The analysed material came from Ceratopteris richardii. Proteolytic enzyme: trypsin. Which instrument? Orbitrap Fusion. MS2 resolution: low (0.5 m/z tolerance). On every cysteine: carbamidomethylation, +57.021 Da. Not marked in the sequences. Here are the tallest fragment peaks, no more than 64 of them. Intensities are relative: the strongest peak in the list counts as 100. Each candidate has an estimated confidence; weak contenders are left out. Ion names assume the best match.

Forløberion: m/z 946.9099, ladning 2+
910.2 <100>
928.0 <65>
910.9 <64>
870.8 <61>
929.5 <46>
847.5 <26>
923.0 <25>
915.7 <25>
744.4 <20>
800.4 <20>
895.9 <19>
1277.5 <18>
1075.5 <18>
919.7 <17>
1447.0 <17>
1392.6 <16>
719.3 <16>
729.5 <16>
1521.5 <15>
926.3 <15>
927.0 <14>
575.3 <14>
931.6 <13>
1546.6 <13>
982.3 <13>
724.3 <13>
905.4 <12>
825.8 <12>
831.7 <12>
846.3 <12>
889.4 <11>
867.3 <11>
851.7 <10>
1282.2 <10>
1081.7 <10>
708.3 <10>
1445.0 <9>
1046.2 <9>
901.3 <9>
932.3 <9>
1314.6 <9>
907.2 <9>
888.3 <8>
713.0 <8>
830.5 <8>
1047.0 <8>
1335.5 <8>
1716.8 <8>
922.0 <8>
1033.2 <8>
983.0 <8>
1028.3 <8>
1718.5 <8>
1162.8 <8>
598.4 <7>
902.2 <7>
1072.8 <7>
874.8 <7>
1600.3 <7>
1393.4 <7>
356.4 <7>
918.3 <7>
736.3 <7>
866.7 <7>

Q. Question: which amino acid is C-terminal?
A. The residue is arginine (R).

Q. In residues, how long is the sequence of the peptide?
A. A total of 17 residues.

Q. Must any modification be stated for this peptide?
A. No modifications to list.

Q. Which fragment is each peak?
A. 575.3 (y5), 719.3 (y7), 847.5 (y8), 1075.5 (y10), 1277.5 (y12), 1392.6 (y13), 1046.2 (b9), 1546.6 (b14), 830.5 (y8-NH3), 598.4 (b5-H2O), 1028.3 (b9-H2O)

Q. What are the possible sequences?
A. ENEQDDSDIQGSEVATR (prob. 99%)

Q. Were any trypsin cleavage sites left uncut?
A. No, none.

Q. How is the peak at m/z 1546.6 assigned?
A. m/z 1546.6: b14, the first 14 residues (ENEQDDSDIQGSEV), charge 1+.

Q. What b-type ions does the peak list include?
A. b9 and b14.

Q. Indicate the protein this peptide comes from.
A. Translation initiation factor IF-2, chloroplastic (KP509_23G059100, A0A8T2S2Y1), residues 385 to 401.